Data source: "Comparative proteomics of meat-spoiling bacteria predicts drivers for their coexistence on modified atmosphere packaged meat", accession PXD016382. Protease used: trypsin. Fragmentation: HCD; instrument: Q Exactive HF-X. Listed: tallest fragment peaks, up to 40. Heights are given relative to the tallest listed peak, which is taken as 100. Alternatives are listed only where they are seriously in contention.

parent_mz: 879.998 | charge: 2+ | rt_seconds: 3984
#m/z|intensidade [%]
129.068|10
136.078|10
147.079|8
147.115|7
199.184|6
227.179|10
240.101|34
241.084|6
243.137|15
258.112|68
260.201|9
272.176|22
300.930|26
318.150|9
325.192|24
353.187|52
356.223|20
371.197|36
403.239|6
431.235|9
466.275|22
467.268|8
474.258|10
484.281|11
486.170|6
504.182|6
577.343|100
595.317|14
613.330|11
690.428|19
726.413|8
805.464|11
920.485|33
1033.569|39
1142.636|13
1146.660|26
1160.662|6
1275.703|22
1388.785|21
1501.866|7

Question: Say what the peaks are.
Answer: 147.115 = y1; 260.201 = y2; 577.343 = y5; 690.428 = y6; 805.464 = y7; 920.485 = y8; 1033.569 = y9; 1146.660 = y10; 1275.703 = y11; 1388.785 = y12; 1501.866 = y13; 258.112 = b2; 371.197 = b3; 484.281 = b4; 613.330 = b5; 726.413 = b6; 240.101 = b2-H2O; 241.084 = b2-NH3; 353.187 = b3-H2O; 466.275 = b4-H2O; 595.317 = b5-H2O; 199.184 = int(IL-CO); 227.179 = int(IL); 243.137 = int(LE); 318.150 = int(PGY); 356.223 = int(ILE); 431.235 = int(IPGY); 136.078 = imm. Y

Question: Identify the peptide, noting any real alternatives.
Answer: EQILELIDDIPGYIK (prob. 0.90)

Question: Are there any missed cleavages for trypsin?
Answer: No missed sites.

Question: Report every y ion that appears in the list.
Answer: y1, y2, y5, y6, y7, y8, y9, y10, y11, y12 and y13.

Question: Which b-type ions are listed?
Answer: b2, b3, b4, b5 and b6.

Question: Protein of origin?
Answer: AI-2E family transporter (yubA, A0A1D2L8B7, Brochothrix thermosphacta), residues 108 to 122.